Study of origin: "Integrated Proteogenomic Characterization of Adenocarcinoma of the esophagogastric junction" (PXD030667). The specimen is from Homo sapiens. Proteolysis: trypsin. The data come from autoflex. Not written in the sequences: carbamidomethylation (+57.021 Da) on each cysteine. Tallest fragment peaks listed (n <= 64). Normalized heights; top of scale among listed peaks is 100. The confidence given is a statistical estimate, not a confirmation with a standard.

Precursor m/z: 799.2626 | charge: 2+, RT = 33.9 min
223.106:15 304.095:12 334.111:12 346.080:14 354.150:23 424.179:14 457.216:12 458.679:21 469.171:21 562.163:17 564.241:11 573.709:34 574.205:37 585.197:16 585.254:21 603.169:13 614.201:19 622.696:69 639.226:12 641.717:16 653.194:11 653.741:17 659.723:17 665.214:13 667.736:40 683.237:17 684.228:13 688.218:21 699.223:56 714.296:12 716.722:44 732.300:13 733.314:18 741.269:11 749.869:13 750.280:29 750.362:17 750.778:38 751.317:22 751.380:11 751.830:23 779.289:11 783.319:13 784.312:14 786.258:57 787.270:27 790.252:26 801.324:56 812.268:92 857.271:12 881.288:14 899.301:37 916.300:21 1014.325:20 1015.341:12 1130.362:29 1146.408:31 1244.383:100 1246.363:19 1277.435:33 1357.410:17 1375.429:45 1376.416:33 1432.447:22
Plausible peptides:
* KEES[+79.9663]EESDDDMGF (99%)
PTMs: phosphorylation on S4 | Molecular formula: C60H89N14O33PS | Monoisotopic mass: 1596.5175 Da | Matched intensity: 65% | Bond coverage: 8 of 12 | Precursor neutral mass: 1596.511 Da | Cleavage: one end was not made by the enzyme
Explained peaks:
y2 223.106
int. DMG 304.095
y3 354.150
b8-H3PO4^2+ 458.679
y4 469.171
b10-H3PO4^2+ 573.709
b5-H3PO4 585.254
b10^2+ 622.696
b11-H3PO4^2+ 639.226
b5-H2O 665.214
b12-H3PO4^2+ 667.736
b5 683.237
b11^2+ 688.218
y6 699.223
b6-H3PO4 714.296
b12^2+ 716.722
prec-H3PO4^2+ 750.280
prec-H3PO4^2+ isotope 750.778
y7 786.258
prec-H2O^2+ 790.252
b7-H3PO4 801.324
b6 812.268
b7-H2O 881.288
b7 899.301
b8 1014.325
b10-H3PO4 1146.408
b10 1244.383
b11-H3PO4 1277.435
b11-H2O 1357.410
b11 1375.429
b12 1432.447